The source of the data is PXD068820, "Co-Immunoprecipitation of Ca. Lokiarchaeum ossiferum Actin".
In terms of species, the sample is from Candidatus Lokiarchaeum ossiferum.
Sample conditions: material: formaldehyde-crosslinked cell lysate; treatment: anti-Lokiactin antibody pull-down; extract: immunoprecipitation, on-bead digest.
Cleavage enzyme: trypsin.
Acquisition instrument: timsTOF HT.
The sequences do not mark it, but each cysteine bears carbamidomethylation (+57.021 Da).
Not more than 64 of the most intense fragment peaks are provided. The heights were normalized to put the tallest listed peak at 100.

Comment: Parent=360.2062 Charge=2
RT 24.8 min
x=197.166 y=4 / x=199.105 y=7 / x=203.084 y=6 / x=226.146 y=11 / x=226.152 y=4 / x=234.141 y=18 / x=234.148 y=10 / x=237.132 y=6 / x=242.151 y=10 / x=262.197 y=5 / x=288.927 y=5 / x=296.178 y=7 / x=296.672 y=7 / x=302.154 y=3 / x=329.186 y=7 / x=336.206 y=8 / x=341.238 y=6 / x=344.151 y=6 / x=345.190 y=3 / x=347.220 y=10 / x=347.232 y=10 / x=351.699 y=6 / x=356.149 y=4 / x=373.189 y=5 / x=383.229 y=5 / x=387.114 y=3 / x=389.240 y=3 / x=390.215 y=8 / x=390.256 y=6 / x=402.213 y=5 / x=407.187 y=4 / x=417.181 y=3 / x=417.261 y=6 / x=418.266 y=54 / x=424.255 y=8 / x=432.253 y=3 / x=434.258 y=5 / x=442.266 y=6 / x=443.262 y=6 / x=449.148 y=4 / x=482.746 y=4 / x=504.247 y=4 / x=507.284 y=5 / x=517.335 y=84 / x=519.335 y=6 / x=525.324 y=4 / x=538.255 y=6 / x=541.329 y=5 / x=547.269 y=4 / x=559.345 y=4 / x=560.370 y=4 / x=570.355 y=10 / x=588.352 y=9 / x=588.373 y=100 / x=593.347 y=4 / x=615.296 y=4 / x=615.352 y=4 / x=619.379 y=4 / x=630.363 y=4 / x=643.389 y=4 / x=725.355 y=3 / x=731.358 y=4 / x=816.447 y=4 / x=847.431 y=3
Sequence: MAVAISK (0.99)
Elemental formula: C31H58N8O9S
Calculated monoisotopic mass: 718.4047 Da
Error: -9.6 ppm
Share of listed intensity explained: 51%
Bonds covered: 5 of 6
Measured neutral mass: 718.398 Da
Order not fixed by the main ion series: S6-K7
Ion assignments: 203.08 [b2], 234.15 [y2], 242.15 [int(AVA)], 302.15 [b3], 347.23 [y3], 351.70 [prec-NH3²⁺], 373.19 [b4], 418.27 [y4], 517.34 [y5], 570.36 [y6-H2O], 588.37 [y6]